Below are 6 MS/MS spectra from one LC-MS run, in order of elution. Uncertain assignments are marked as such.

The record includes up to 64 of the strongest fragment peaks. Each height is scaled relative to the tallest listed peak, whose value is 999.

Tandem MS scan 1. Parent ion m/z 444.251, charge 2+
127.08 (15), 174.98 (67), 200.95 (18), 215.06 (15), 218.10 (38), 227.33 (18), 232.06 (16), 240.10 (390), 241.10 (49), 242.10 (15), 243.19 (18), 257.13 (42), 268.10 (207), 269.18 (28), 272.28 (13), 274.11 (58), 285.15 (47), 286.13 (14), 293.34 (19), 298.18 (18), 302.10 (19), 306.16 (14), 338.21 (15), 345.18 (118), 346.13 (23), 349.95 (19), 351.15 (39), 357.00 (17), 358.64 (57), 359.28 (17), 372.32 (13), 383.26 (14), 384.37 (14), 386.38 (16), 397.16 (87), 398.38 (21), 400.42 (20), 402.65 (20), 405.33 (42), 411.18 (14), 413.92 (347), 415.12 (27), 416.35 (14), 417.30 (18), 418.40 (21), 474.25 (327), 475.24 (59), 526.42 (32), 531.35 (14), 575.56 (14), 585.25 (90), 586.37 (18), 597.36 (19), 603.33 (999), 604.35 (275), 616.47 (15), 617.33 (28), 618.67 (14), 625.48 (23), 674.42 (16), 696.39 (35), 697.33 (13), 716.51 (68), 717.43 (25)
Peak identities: 174.98 [y1+], 268.10 [b2-NH3+], 274.11 [y2+], 285.15 [b2+], 345.18 [y3+], 358.64 [y6++], 397.16 [b3-NH3+], 474.25 [y4+], 475.24 [y4+ M+1], 585.25 [y5-H2O+], 586.37 [y5-H2O+ M+1], 603.33 [y5+], 604.35 [y5+ M+1], 696.39 [b6-NH3+], 697.33 [b6-NH3+ M+1]
Candidate: K[Carbamyl]LEEAVR (moderate, 75%) or [Carbamyl]-KLEEAVR (very weak, 15%)
These differ only in where the modification sits.
Observed mass: 886.487 Da

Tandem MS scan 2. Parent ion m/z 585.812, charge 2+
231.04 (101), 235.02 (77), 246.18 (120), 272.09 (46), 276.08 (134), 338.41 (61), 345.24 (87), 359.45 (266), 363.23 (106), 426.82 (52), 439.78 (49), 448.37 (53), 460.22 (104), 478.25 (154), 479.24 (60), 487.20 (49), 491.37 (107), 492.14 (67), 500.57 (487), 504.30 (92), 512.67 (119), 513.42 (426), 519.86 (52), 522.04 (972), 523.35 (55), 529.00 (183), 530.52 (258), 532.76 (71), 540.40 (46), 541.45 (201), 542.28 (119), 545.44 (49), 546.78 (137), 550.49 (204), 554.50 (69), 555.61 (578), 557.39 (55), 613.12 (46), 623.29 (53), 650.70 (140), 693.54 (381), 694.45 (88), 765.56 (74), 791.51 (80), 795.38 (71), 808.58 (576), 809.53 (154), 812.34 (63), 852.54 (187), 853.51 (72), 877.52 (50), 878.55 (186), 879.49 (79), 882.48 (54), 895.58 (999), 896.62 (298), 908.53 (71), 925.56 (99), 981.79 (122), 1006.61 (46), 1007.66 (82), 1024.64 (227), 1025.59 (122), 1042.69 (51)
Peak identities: 246.18 [y2+], 345.24 [b4-H2O+], 359.45 [y3+], 363.23 [b4+], 448.37 [y7++], 460.22 [b5-H2O+], 478.25 [b5+], 479.24 [b5+ M+1], 522.04 [y8++], 530.52 [y4+], 550.49 [y9++], 623.29 [b6-H2O+], 693.54 [y5+], 694.45 [y5+ M+1], 791.51 [y6-NH3+], 795.38 [b7-NH3+], 808.58 [y6+], 809.53 [y6+ M+1], 812.34 [b7+], 877.52 [y7-H2O+], 878.55 [y7-NH3+], 879.49 [y7-NH3+ M+1], 895.58 [y7+], 896.62 [y7+ M+1], 908.53 [b8-NH3+], 925.56 [b8+], 1006.61 [b9-H2O+], 1007.66 [b9-NH3+], 1024.64 [b9+], 1042.69 [y8+]
Candidate: AGFSDYK[Carbamyl]IVK (moderate, 75%) or AGFSDYK[Carbamyl]LVK (very weak, 15%)
Mass alone cannot separate the I and L versions.
Observed mass: 1169.609 Da

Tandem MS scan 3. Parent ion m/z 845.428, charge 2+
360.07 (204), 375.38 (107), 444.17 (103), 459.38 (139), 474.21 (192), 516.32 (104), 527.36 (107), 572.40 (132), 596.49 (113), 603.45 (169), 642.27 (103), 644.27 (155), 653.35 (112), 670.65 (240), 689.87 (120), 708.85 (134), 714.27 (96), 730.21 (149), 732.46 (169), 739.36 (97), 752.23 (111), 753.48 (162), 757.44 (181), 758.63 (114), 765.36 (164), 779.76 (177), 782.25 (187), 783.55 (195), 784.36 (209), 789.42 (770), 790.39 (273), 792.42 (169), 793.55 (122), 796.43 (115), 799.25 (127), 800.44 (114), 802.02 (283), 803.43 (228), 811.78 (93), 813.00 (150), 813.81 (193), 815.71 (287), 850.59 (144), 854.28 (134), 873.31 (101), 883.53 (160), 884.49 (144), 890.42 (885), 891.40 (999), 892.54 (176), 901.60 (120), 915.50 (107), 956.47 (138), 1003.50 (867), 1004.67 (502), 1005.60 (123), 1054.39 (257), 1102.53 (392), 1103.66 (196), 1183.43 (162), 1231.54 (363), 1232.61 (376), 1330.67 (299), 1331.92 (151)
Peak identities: 360.07 [b3+], 474.21 [y4+], 714.27 [y6-H2O+], 732.46 [y6+], 789.42 [y7+], 790.39 [y7+ M+1], 883.53 [b8-H2O+], 890.42 [y8+], 901.60 [b8+], 1003.50 [y9+], 1004.67 [y9+ M+1], 1102.53 [y10+], 1103.66 [y10+ M+1], 1231.54 [y11+], 1330.67 [y12+]
Candidate: MGK[Carbamyl]VEVLTGEEGEIR (strong, 85%) or something unlisted (very weak, 15%)
Modified residues: carbamylation on K3
Elemental formula: C70H120N20O26S
Monoisotopic mass: 1688.8403 Da
Observed mass: 1688.841 Da

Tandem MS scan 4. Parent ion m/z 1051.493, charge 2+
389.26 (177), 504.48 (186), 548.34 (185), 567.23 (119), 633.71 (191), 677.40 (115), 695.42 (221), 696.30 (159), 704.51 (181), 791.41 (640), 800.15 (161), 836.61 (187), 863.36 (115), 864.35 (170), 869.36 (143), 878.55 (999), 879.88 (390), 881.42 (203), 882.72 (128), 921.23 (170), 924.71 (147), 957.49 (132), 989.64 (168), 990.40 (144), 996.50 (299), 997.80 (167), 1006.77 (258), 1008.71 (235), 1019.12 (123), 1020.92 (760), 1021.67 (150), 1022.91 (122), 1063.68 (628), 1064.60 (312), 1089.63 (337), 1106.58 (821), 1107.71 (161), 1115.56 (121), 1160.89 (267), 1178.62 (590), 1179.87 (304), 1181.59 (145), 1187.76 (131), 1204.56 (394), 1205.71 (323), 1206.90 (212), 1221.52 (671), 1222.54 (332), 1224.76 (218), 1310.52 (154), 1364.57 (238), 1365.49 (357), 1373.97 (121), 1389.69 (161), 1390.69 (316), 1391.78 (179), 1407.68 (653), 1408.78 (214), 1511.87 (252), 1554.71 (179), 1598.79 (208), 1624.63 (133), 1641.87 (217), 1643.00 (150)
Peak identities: 389.26 [y3+], 548.34 [b5+], 677.40 [b6-H2O+], 695.42 [b6+], 704.51 [y6+ or y12++], 791.41 [y7+], 800.15 [b14++], 863.36 [b7-H2O+], 878.55 [y8+], 881.42 [b7+], 996.50 [b8+], 1106.58 [y10+], 1107.71 [y10+ M+1], 1204.56 [y11-NH3+], 1205.71 [y11-NH3+ M+1], 1221.52 [y11+], 1222.54 [y11+ M+1], 1224.76 [b10+], 1389.69 [y12-H2O+], 1390.69 [y12-NH3+], 1391.78 [y12-NH3+ M+1], 1407.68 [y12+], 1408.78 [y12+ M+1], 1554.71 [y13+], 1598.79 [b14+], 1641.87 [y14+], 1643.00 [y14+ M+1]
Candidate: FALESFWDGK[Carbamyl]SSAEDLEK (strong, 90%)
Modified residues: carbamylation on K10
Elemental formula: C94H136N22O33
Monoisotopic mass: 2100.9640 Da
Observed mass: 2100.971 Da

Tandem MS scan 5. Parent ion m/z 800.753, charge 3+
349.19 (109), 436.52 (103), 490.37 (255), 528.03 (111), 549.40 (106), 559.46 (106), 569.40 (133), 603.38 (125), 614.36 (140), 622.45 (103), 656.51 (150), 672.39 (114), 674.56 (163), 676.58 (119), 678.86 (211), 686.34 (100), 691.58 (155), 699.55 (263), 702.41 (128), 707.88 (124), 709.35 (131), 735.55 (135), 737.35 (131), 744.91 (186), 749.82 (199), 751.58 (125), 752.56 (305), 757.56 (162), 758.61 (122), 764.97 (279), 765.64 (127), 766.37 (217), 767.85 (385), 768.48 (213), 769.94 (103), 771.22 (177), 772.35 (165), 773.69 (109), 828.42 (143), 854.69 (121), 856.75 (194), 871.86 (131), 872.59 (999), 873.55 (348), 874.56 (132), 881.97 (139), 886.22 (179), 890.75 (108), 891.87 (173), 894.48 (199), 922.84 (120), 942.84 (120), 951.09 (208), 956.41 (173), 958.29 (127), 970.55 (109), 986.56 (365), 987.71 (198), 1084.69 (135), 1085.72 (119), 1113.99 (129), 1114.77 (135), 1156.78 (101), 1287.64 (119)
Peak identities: nothing assigned
Candidate: no reliable match
Observed mass: 2399.237 Da

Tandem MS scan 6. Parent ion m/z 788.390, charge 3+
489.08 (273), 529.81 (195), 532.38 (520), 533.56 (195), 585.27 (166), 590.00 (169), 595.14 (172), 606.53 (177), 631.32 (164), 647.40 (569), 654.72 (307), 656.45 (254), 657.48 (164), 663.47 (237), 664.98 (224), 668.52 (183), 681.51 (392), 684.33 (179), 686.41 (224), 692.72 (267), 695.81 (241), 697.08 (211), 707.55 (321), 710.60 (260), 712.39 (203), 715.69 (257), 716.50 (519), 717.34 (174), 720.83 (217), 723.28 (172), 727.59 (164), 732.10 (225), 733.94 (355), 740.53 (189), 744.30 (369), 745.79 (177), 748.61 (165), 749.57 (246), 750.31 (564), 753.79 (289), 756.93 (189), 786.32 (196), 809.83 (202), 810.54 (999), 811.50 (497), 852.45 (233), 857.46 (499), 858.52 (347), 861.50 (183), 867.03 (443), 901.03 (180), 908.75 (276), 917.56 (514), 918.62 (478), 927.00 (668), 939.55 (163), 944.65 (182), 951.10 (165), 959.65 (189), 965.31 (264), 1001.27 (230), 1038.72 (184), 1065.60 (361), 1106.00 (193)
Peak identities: 532.38 [y4+], 533.56 [y4+ M+1], 647.40 [y5+], 654.72 [y16+++ or b12-H2O++], 656.45 [y11++], 663.47 [b12++ or b6-H2O+], 681.51 [b6+], 720.83 [b13++], 810.54 [y6+], 811.50 [y6+ M+1], 852.45 [b7+], 939.55 [b8+], 965.31 [b17++], 1038.72 [y8+ or b18++]
Candidate: AALFYDK[Carbamyl]SLSGEDIYDPFLR (moderate, 75%) or [Carbamyl]-AALFYDKSLSGEDIYDPFLR (very weak, 10%) or something unlisted (very weak, 15%)
These differ only in where the modification sits.
Observed mass: 2362.148 Da

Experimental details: Species listed for the study: Triticum aestivum and [Pennisetum] glaucum subsp. monodii. Comparative physiological and proteomic study of drought stress responses in drought-tolerant and susceptible genotypes of pearl millet (843-22B, ICTP8203) and wheat (White Fife, TRI 5630). Roots, leaves and seeds were collected from well-watered control and drought-stressed plants with four biological replicates per condition to define stay-green and senescence proteome signatures. Experimental condition: extract: total protein, SDS-PAGE pre-fractionated, in-gel tryptic digest. Protease for the digest: trypsin. The fragmentation method was CID, and the measurements were made on LTQ Orbitrap Elite. Fragment tolerance: 0.5 m/z.